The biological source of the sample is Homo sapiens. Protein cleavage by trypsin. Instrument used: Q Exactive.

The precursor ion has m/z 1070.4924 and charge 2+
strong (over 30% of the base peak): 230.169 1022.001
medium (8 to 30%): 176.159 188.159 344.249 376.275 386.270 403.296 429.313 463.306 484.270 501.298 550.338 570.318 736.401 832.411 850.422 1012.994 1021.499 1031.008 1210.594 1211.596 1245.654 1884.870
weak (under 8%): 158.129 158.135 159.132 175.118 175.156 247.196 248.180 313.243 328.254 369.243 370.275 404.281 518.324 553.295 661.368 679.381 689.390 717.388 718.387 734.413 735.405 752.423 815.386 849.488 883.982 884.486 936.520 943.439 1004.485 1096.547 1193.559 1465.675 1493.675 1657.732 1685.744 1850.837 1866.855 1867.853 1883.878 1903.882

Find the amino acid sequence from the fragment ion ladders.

The precursor, m/z 1070.4924 with charge state 2+, has neutral mass 2138.970 Da.

y ladder, read from the C-terminal end, beginning with water plus a proton (19.018):
y1 376.275: +357.257 = K(+229.16)
y2 463.306: +87.031 = S
y3 550.338: +87.032 = S
y4 679.381: +129.043 = E
y5 736.401: +57.020 = G
y6 849.488: +113.087 = L/I
y7 936.520: +87.032 = S
y8 1096.547: +160.027 = C(+57.02)
y9 1210.594: +114.047 = N
Step from the last y ion to MH+: 929.38 = a gap that this step does not resolve

b ladder from the N-terminus, baseline proton = 1.007:
b1 386.270: +385.263 = R with the terminal +229.16
b2 501.298: +115.028 = D

Across the two ladders, b 501.298 to the complement of y 1210.594: 429.09 = a gap that this step does not resolve

Combined: (tmt)-RD(429.09 Da)NC(cam)SLGESSK(tmt). These steps give only the mass of each gap. I and L are not distinguished.

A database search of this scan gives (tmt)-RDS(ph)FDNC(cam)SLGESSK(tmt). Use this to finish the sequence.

Gap 429.09 -> S(ph)FD (429.094)
Whole peptide: calculated 2138.971 Da, measured 2138.970.

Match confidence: 99%
Peak identities: 376.275 is y1, 463.306 is y2, 550.338 is y3, 679.381 is y4, 736.401 is y5, 849.488 is y6, 936.520 is y7, 1096.547 is y8, 1210.594 is y9, 386.270 is b1, 501.298 is b2, 661.368 is y4-H2O, 718.387 is y5-H2O, 1193.559 is y9-NH3, 484.270 is b2-NH3, 570.318 is b3-H3PO4, 717.388 is b4-H3PO4, 832.411 is b5-H3PO4, 1021.499 is precursor-H3PO4(2+), 230.169 is cleaved tag, 1211.596 is y9+i